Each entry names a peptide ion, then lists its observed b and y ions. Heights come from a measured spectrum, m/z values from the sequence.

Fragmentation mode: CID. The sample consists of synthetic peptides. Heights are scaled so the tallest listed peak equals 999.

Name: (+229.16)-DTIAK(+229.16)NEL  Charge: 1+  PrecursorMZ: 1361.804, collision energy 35
• 446.245 | 40 [b2]
• 559.329 | 60 [b3]
• 630.366 | 80 [b4]
• 732.445 | 150 [y4]
• 803.482 | 250 [y5]
• 916.567 | 70 [y6]
• 987.624 | 539 [b5]
• 1017.614 | 999 [y7]
• 1101.667 | 460 [b6]
• 1230.709 | 779 [b7]

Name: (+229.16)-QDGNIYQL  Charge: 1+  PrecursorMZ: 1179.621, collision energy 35
• 358.229 | 50 [b1]
• 473.256 | 410 [b2]
• 530.277 | 40 [b3]
• 644.320 | 569 [b4]
• 757.404 | 689 [b5]
• 920.468 | 799 [b6]
• 1048.526 | 999 [b7]

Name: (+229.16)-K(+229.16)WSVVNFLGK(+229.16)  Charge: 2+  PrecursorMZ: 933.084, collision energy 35
• 376.276 | 210 [y1]
• 433.297 | 500 [y2]
• 529.842 | 20 [b5++]
• 546.381 | 280 [y3]
• 586.863 | 220 [b6++]
• 587.428 | 839 [b1]
• 660.397 | 210 [b7++]
• 693.450 | 270 [y4]
• 716.939 | 80 [b8++]
• 745.450 | 210 [b9++]
• 773.507 | 370 [b2]
• 807.493 | 549 [y5]
• 860.539 | 270 [b3]
• 906.561 | 430 [y6]
• 959.608 | 420 [b4]
• 1005.629 | 190 [y7]
• 1058.676 | 450 [b5]
• 1092.661 | 500 [y8]
• 1172.719 | 300 [b6]
• 1278.741 | 999 [y9]
• 1319.788 | 420 [b7]
• 1432.872 | 559 [b8]
• 1489.893 | 230 [b9]